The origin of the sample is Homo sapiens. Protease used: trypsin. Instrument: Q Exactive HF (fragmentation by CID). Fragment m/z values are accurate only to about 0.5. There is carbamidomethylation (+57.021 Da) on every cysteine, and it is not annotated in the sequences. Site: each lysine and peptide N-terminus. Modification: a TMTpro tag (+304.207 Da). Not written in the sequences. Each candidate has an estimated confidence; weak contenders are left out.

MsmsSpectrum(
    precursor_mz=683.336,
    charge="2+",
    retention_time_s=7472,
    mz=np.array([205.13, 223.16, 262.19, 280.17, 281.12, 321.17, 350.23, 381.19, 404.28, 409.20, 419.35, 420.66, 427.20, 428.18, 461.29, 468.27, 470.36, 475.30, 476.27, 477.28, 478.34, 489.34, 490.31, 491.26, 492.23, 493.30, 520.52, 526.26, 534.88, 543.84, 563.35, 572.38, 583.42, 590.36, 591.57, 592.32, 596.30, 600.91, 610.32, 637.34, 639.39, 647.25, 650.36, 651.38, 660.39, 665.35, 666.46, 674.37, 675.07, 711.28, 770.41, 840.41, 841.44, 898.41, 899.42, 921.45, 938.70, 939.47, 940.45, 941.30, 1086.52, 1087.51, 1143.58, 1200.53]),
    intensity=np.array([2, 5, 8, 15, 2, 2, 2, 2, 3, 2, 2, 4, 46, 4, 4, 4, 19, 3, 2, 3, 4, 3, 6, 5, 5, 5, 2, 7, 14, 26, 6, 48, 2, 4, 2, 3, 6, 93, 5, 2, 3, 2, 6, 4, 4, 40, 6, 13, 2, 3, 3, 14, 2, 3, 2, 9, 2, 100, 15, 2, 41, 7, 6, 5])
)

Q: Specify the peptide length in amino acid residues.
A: Number of residues: 9.

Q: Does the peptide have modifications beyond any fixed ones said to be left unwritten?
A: No, none.

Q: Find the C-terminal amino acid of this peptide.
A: F, phenylalanine.

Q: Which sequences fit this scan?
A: YQDEVFGGF 0.99

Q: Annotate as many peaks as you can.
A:
205.13 y2-H2O
223.16 y2
262.19 y3-H2O
280.17 y3
409.20 y4-H2O
427.20 y4
428.18 y4 M+1
468.27 b1
526.26 y5
596.30 b2
637.34 y6-H2O
674.37 parent-H2O^2
711.28 b3
770.41 y7
840.41 b4
841.44 b4 M+1
898.41 y8
899.42 y8 M+1
921.45 b5-H2O
939.47 b5
940.45 b5 M+1
1086.52 b6
1087.51 b6 M+1
1143.58 b7
1200.53 b8

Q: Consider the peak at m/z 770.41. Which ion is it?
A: What appears at m/z 770.41 is y7, namely the last 7 residues (DEVFGGF), charge 1+.

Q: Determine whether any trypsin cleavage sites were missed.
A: Missed sites: 0.

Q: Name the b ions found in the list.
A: b1, b2, b3, b4, b5, b6, b7 and b8.